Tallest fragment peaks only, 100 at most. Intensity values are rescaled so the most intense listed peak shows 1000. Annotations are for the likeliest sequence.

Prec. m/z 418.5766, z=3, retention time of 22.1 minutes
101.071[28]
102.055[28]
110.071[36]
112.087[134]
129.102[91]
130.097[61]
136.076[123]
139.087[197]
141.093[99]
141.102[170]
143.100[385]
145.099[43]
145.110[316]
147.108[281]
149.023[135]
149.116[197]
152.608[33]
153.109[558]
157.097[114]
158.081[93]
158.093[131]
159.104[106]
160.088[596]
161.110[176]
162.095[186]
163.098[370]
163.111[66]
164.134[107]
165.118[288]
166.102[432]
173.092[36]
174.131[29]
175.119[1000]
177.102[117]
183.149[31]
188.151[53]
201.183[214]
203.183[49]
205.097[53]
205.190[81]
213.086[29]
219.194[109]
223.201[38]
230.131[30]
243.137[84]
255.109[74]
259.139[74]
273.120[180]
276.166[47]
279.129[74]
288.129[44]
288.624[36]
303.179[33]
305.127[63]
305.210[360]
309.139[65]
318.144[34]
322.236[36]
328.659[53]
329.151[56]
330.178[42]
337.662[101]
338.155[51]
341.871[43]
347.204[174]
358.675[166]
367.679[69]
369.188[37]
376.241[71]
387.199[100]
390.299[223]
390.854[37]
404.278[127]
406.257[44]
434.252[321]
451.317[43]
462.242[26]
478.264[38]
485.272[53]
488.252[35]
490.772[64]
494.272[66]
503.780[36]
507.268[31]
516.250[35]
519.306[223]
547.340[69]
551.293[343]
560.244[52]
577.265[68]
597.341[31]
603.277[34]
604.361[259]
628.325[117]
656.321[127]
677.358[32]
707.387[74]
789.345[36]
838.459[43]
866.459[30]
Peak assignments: {"y1 +R": 175.119, "y2 +T": 276.166, "y3 +A": 347.204, "y4 +F": 494.272, "y5 +G": 551.293, "y7 +GV": 707.387, "b1 +(+304.21)-E": 434.252, "b2 +L": 547.340, "b3 +G": 604.361, "y1-NH3": 158.093, "y2-NH3": 259.139, "y3-NH3": 330.178, "a1": 406.257, "E immonium": 102.055, "R-NH3 immonium": 112.087, "cleaved tag": 305.210}
ID: (+304.21)-ELGVGFATR [confident, 99%]
PTMs: an iTRAQ 8-plex tag on the N-terminus; Formula: C49[13C]7H92N15[15N]O16; Monoisotopic mass: 1252.7082 Da; Explained intensity: 26%; Source protein: Cellular retinoic acid-binding protein 1 (A0A3Q1FK93); Neutral mass: 1252.708 Da; Order taken from the database: none

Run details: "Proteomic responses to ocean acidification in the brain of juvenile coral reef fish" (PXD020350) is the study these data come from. Sample from Acanthochromis polyacanthus. Recorded for this sample: material: whole brain; time: juvenile, 5 weeks old; extract: protein, tryptic peptides, SCX fractionated; mixed channels: control and elevated CO2 (short-term, long-term, inter-generational) for sensitive and tolerant parental phenotypes. Digestion: trypsin. Run on Q Exactive HF.